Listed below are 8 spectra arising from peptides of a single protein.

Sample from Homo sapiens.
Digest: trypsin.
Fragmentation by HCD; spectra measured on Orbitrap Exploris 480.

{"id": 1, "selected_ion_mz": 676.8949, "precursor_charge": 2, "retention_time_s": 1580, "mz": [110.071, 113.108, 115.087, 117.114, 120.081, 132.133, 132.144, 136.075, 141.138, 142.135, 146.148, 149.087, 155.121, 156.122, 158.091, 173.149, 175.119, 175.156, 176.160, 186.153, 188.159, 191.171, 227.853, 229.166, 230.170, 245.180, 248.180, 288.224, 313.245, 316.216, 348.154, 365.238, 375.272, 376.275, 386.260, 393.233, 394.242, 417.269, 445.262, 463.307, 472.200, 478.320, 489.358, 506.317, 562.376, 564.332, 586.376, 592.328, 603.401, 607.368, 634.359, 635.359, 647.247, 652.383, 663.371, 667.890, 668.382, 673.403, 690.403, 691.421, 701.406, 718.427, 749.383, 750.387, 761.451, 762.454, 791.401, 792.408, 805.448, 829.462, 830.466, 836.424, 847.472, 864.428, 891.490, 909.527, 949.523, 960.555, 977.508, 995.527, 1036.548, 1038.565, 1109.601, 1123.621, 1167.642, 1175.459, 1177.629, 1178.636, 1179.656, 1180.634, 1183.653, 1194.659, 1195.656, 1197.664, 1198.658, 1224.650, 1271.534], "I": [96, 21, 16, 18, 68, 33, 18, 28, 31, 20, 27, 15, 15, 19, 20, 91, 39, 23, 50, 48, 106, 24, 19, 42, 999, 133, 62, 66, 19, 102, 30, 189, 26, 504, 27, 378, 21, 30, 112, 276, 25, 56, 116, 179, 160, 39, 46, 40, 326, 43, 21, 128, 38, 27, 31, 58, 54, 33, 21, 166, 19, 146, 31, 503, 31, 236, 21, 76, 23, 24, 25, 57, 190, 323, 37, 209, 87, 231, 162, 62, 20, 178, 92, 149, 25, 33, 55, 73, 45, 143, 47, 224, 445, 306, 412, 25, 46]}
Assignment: (tmt)-YLEDNIK(tmt)
Assignment confidence: confident
Peaks accounted for:
imm. Y 136.075
whole tag 230.170
a1 365.238
y1 376.275
b1 393.233
internal LEDN 472.200
a2 478.320
y2 489.358
b2 506.317
y3-NH3 586.376
y3 603.401
a3 607.368
b3 635.359
parent-H2O²⁺ 667.890
parent-NH3²⁺ 668.382
y4-NH3 701.406
y4 718.427
b4 750.387
y5-H2O 829.462
y5-H2O M+1 830.466
y5 847.472
b5 864.428
a6 949.523
y6 960.555
b6 977.508

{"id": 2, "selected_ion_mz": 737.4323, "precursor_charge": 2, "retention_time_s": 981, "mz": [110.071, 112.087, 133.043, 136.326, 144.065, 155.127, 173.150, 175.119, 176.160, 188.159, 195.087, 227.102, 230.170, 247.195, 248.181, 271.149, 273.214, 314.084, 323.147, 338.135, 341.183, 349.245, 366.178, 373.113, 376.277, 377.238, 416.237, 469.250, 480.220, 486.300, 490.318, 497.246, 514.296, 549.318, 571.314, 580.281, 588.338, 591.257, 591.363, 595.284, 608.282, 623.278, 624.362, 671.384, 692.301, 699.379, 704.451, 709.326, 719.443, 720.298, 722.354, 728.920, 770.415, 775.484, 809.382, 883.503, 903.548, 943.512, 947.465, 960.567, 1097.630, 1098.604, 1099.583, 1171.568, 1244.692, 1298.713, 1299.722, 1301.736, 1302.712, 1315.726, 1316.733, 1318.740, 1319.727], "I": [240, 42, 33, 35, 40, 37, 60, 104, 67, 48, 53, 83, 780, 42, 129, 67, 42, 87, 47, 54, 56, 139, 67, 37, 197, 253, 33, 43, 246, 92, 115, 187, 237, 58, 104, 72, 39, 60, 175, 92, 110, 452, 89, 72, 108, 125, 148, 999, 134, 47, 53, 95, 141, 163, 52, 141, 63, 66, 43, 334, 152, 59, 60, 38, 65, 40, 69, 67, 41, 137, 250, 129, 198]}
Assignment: (tmt)-FHGQALTNK(tmt)
Assignment confidence: confident
Peaks accounted for:
imm. H 110.071
whole tag 230.170
internal HGQ 323.147
b4-H2O²⁺ 341.183
a1 349.245
y1 376.277
b1 377.238
a2 486.300
y2 490.318
b2 514.296
y8²⁺ 549.318
b3 571.314
y3 591.363
a4 671.384
b4 699.379
y4 704.451
parent-NH3²⁺ 728.920
b5 770.415
y5 775.484
b6 883.503
y6 903.548
y7 960.567
y8 1097.630
b8 1098.604

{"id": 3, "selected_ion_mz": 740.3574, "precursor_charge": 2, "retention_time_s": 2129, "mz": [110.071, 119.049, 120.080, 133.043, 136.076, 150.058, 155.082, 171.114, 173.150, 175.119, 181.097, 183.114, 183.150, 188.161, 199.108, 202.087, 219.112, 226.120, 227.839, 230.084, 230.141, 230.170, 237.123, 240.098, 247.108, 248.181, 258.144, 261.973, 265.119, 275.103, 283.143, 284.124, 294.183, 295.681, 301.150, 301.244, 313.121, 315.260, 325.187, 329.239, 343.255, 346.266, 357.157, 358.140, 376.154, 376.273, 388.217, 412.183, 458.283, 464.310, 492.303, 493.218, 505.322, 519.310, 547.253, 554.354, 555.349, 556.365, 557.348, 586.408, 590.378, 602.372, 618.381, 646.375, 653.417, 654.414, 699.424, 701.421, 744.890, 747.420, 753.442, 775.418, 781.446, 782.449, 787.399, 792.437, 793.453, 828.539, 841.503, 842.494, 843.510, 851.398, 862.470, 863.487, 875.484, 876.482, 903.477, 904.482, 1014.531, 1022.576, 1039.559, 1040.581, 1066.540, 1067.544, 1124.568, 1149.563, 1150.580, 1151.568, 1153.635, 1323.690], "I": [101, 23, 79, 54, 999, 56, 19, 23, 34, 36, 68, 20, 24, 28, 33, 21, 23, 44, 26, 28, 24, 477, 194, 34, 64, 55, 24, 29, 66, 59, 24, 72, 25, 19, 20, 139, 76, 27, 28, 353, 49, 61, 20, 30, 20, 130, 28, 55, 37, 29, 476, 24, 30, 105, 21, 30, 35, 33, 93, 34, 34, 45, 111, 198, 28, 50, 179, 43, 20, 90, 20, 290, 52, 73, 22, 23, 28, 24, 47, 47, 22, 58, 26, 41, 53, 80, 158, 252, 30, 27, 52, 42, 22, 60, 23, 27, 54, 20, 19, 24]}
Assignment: (tmt)-VYPGEQYTYM
Assignment confidence: confident
Peaks accounted for:
imm. Y 136.076
y1 150.058
whole tag 230.170
internal PGE 284.124
a1 301.244
y2 313.121
b1 329.239
internal PGEQ 412.183
a2 464.310
b2 492.303
a4 618.381
b4 646.375
a5 747.420
b5 775.418
a6 875.484
b6 903.477
b7 1066.540

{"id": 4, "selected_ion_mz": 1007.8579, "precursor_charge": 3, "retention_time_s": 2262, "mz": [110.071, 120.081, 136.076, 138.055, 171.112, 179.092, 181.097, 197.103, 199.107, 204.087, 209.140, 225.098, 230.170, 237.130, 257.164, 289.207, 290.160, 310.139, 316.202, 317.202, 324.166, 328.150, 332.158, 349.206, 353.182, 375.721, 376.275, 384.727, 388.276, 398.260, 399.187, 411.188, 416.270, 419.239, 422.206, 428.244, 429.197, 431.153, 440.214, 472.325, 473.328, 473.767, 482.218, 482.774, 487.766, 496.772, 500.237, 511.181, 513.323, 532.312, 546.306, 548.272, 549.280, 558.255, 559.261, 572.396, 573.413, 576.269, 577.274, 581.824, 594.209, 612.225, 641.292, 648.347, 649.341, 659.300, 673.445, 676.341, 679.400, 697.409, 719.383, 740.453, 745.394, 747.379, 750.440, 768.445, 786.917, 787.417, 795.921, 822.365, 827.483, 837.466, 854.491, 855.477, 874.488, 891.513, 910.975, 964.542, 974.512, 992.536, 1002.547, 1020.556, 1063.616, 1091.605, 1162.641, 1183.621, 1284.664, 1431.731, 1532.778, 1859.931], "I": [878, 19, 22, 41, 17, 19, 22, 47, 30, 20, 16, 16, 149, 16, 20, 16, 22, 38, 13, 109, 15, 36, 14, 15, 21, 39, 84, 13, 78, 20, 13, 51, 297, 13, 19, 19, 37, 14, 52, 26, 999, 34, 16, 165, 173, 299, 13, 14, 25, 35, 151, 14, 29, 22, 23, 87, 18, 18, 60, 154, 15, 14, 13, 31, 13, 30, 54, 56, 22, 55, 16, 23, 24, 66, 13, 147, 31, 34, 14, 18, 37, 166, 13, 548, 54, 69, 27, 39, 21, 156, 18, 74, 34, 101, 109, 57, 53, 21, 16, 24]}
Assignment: (tmt)-SVPPSASHVAPTETFTYEW(diox)TVPK(tmt)
Assignment confidence: fairly confident
Peaks accounted for:
imm. H 110.071
imm. F 120.081
imm. Y 136.076
internal VA 171.112
internal PT-H2O 181.097
internal SH-CO 197.103
internal PT 199.107
internal SH 225.098
whole tag 230.170
a1 289.207
internal PTE-H2O 310.139
b1 317.202
internal SHV 324.166
internal PTE 328.150
internal PPSA 353.182
y1 376.275
a2 388.276
b2-H2O 398.260
internal APTE 399.187
b2 416.270
internal PTET 429.197
internal PPSAS 440.214
y2 473.328
b8-H2O²⁺ 487.766
b8²⁺ 496.772
internal YEW(diox) 511.181
b3 513.323
b9²⁺ 546.306
y3 572.396
internal PTETF 576.269
internal PPSASH 577.274
b10²⁺ 581.824
y4 673.445
b5-H2O 679.400
b5 697.409
a6 740.453
b13²⁺ 745.394
b6-H2O 750.440
b6 768.445
b14-H2O²⁺ 786.917
b14-H2O²⁺ M+1 787.417
b14²⁺ 795.921
a7 827.483
b7-H2O 837.466
b7 855.477
y5-NH3 874.488
y5 891.513
b16-H2O²⁺ 910.975
a8 964.542
b8 992.536
y6-H2O 1002.547
y6 1020.556
a9 1063.616
b9 1091.605
b10 1162.641
y7 1183.621
y8 1284.664
y9 1431.731
y10 1532.778
y13 1859.931

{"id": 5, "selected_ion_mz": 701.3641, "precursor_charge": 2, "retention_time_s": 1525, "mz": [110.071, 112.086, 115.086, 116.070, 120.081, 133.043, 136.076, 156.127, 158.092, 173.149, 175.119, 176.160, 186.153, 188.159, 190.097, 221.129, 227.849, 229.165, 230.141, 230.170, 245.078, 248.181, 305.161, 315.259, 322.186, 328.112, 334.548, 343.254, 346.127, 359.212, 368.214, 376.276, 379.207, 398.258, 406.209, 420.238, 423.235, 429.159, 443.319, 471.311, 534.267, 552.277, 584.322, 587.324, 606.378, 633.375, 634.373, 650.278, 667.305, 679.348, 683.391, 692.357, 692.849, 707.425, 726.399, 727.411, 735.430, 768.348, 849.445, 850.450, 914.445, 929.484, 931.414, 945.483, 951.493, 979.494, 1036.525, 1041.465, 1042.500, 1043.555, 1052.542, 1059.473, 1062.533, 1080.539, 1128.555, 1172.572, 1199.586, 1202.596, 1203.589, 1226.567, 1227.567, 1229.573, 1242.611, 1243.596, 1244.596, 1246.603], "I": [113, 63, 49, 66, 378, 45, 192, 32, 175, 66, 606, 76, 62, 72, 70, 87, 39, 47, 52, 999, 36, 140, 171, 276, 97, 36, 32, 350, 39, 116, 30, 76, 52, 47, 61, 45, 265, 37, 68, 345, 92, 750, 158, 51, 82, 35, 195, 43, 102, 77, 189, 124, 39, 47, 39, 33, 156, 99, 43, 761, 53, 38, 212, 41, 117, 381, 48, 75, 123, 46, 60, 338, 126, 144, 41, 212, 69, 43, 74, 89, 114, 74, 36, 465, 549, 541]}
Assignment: (tmt)-LQYTDETFR
Assignment confidence: confident
Peaks accounted for:
imm. R-NH3 112.086
imm. F 120.081
imm. Y 136.076
y1-NH3 158.092
y1 175.119
whole tag 230.170
internal DE 245.078
y2-NH3 305.161
a1 315.259
y2 322.186
b1 343.254
y3-NH3 406.209
y3 423.235
a2 443.319
b2 471.311
y4-H2O 534.267
y4 552.277
a3 606.378
b3 634.373
y5-NH3 650.278
y5 667.305
parent-H2O²⁺ 692.357
parent-NH3²⁺ 692.849
a4 707.425
b4 735.430
y6 768.348
b5 850.450
y7 931.414
a6 951.493
b6 979.494
y8-H2O 1041.465
a7 1052.542
y8 1059.473
b7-H2O 1062.533
b7 1080.539

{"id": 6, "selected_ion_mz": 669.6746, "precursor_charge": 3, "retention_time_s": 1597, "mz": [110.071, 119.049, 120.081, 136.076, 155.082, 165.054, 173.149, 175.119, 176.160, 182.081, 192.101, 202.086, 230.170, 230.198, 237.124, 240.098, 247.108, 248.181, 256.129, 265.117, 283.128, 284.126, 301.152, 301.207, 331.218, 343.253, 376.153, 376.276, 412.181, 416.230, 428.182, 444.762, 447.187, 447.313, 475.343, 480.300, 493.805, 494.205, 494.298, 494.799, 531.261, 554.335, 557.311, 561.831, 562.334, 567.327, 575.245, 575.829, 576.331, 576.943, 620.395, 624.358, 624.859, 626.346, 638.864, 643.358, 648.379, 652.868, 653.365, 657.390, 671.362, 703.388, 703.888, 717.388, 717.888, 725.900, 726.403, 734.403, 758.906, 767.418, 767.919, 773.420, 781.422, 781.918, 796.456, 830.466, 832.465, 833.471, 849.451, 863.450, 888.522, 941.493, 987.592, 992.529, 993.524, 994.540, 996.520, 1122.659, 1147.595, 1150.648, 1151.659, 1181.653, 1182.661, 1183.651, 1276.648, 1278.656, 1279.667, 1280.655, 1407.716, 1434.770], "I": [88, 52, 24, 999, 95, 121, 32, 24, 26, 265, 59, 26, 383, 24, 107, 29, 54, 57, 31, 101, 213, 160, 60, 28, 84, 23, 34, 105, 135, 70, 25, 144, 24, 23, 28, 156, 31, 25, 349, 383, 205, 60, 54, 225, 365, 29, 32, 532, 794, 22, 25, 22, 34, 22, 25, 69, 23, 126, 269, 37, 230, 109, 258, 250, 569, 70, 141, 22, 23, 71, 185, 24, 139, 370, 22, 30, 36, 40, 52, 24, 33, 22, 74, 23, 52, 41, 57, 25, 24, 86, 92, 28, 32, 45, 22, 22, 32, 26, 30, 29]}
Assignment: (tmt)-ADDK(tmt)VYPGEQYTY
Assignment confidence: confident
Peaks accounted for:
imm. Y 136.076
y1 182.081
whole tag 230.170
y2-H2O 265.117
y2 283.128
internal PGE 284.126
b1 301.207
internal PGEQ 412.181
b2 416.230
y3-H2O 428.182
b4²⁺ 444.762
internal YPGE 447.187
b5²⁺ 494.298
b5²⁺ M+1 494.799
b3 531.261
internal PGEQY 575.245
b6²⁺ 575.829
internal K(tmt)VY 620.395
b7²⁺ 624.358
b8²⁺ 652.868
b9²⁺ 717.388
b10²⁺ 781.422
b4 888.522
b5 987.592
a6 1122.659
b6 1150.648
b6 M+1 1151.659

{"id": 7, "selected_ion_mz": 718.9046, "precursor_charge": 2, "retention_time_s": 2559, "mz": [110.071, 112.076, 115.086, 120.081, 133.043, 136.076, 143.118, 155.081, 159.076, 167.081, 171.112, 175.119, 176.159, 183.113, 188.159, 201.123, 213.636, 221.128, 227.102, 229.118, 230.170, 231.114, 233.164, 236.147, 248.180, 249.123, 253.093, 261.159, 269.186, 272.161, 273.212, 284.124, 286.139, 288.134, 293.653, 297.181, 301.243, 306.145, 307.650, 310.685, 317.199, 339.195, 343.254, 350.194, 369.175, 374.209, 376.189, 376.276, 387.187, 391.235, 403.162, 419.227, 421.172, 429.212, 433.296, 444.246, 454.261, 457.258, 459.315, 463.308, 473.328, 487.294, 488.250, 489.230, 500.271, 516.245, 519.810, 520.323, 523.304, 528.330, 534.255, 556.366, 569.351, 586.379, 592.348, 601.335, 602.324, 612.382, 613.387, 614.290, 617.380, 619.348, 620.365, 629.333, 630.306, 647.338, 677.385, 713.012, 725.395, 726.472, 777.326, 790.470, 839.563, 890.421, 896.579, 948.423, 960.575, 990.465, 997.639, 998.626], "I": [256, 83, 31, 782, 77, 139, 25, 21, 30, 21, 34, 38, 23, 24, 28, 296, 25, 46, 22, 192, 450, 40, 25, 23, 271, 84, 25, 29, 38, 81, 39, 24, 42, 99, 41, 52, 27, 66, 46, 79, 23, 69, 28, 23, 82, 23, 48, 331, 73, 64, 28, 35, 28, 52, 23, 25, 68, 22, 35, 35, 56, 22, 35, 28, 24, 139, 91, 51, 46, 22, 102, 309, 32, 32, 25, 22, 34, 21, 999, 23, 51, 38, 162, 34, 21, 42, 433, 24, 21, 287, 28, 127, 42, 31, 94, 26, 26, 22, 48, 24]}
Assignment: DIFTGLIGPM(ox)K(tmt)
Assignment confidence: fairly confident
Peaks accounted for:
imm. F 120.081
a2 201.123
b2 229.118
whole tag 230.170
internal TGL 272.161
internal FTG-H2O 288.134
internal FTG 306.145
b3 376.189
y1 376.276
internal IFTG 419.227
y2-CH4SO 459.315
b5-H2O 516.245
b5 534.255
y3-CH4SO 556.366
y4-CH4SO 613.387
a6 619.348
y3 620.365
b6-H2O 629.333
b6 647.338
y4 677.385
y5-CH4SO 726.472
y5 790.470
y7-CH4SO 896.579
y7 960.575

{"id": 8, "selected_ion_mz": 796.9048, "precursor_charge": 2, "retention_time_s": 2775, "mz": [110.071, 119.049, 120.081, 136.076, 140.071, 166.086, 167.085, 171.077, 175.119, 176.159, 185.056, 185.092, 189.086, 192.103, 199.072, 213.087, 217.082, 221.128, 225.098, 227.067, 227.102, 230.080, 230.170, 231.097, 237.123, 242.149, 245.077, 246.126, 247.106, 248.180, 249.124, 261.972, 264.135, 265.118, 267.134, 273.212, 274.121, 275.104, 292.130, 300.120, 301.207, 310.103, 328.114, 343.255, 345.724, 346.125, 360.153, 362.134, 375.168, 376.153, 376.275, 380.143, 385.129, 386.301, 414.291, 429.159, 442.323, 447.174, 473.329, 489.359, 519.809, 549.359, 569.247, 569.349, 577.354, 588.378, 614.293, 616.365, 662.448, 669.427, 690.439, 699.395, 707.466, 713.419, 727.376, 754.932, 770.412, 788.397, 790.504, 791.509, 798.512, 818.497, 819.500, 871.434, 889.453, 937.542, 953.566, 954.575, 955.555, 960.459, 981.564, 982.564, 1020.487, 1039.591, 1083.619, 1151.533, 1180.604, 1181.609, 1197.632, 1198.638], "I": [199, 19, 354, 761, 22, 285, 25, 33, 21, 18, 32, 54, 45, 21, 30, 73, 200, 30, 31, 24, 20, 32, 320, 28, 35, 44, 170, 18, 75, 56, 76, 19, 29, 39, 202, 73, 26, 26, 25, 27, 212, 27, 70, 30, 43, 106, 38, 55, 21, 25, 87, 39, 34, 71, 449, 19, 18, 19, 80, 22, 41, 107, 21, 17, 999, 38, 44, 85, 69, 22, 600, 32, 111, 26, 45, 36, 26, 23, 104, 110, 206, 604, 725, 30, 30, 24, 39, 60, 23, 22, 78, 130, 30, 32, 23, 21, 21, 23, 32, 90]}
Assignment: (tmt)-ALYLQYTDETF
Assignment confidence: confident
Peaks accounted for:
imm. F 120.081
imm. Y 136.076
y1 166.086
internal TD-CO 189.086
internal TD-H2O 199.072
internal ET-H2O 213.087
internal TD 217.082
internal DE-H2O 227.067
whole tag 230.170
internal ET 231.097
internal YT-CO 237.123
internal LQ 242.149
internal DE 245.077
internal YT-H2O 247.106
y2-H2O 249.124
internal QY-CO 264.135
internal YT 265.118
y2 267.134
a1 273.212
internal QY 292.130
b1 301.207
internal TDE-H2O 328.114
internal TDE 346.125
internal YTD-H2O 362.134
internal YTD 380.143
a2 386.301
b2 414.291
internal TDET 447.174
a3 549.359
b3 577.354
a4 662.448
b4 690.439
parent-NH3²⁺ 788.397
a5 790.504
b5 818.497
a6 953.566
b6 981.564
b8-NH3 1180.604
b8-NH3 M+1 1181.609
b8 1197.632

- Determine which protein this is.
  Ceruloplasmin (CP, P00450).

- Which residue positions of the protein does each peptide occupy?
  ALYLQYTDETF (70-80), LQYTDETFR (73-81), ADDKVYPGEQYTY (145-157), VYPGEQYTYM (149-158), YLEDNIK (231-237), FHGQALTNK (299-307), SVPPSASHVAPTETFTYEWTVPK (501-523), DIFTGLIGPMK (548-558).

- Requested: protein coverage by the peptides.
  Coverage by residue: 76 of 1065 (7%).